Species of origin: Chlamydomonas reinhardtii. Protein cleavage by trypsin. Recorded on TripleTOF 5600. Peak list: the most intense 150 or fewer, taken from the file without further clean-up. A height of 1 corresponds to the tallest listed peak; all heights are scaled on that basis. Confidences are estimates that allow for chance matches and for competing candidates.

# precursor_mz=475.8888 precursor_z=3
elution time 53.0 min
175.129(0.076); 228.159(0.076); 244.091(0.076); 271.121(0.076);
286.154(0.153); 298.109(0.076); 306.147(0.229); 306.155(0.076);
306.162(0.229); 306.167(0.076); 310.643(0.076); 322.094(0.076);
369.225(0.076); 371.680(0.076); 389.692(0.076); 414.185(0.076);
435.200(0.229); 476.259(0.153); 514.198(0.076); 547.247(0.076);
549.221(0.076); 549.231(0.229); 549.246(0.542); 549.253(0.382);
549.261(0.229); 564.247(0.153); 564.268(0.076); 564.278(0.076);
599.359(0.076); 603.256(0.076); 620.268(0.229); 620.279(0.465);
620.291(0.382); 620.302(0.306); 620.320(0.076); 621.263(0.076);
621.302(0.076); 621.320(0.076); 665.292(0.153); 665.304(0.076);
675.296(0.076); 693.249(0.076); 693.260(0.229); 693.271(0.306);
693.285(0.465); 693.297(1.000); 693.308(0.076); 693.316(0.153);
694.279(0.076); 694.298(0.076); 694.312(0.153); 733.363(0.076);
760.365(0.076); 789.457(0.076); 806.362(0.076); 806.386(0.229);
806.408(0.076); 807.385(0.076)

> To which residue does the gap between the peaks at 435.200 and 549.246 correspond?
With a residue mass of 114.043, asparagine (N) matches the gap of 114.046.

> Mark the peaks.
306.162 = y(2) | 435.200 = y(3) | 549.246 = y(4) | 620.279 = y(5) | 310.643 = y(5)++ | 733.363 = y(6) | 286.154 = b(2) | 564.247 = b(4) | 693.285 = b(5) | 806.362 = b(6) | 603.256 = y(5)-NH3 | 665.292 = a(5)

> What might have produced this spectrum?
ERYDEIANEMR - 99%

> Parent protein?
Elongation factor Tu, chloroplastic (CHLRE_12g498600v5, A0A2K3D3E1), residues 211 to 221; number of other genes with the same peptide: 2.

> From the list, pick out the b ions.
b2, b4, b5 and b6.